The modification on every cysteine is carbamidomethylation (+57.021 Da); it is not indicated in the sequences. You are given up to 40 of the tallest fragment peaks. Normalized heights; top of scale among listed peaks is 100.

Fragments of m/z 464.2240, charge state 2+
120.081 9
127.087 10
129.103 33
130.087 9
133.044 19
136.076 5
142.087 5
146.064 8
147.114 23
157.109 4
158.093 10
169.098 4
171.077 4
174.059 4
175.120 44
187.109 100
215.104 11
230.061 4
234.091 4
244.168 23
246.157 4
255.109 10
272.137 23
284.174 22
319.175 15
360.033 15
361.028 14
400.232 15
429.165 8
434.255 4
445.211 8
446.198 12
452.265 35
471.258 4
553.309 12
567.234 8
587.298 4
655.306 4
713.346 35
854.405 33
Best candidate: DVCTPAHK
How sure: confident, 99%
Runners-up: nothing close
Modifications: only the fixed ones | Formula: C38H62N12O13S | Calculated mass: 926.4280 Da | Mass error: +5.9 ppm | Backbone bonds with an ion: 5 of 7
Annotation: 147.114 is y1, 284.174 is y2, 452.265 is y4, 553.309 is y5, 713.346 is y6, 215.104 is b2, 129.103 is y1-H2O, 130.087 is y1-NH3, 434.255 is y4-H2O, 187.109 is a2, 169.098 is PA internal, 133.044 is imm(C(cam))

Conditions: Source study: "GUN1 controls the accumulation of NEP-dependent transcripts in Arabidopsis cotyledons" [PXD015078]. The biological material was derived from Arabidopsis thaliana. Conditions of this sample: strain: Col-0; genotype: wild type; material: seedlings (cotyledons); treatment: lincomycin; time: 6 days after sowing; extract: soluble protein fraction. Proteolytic enzyme: trypsin. The mass spectrometer was Q Exactive.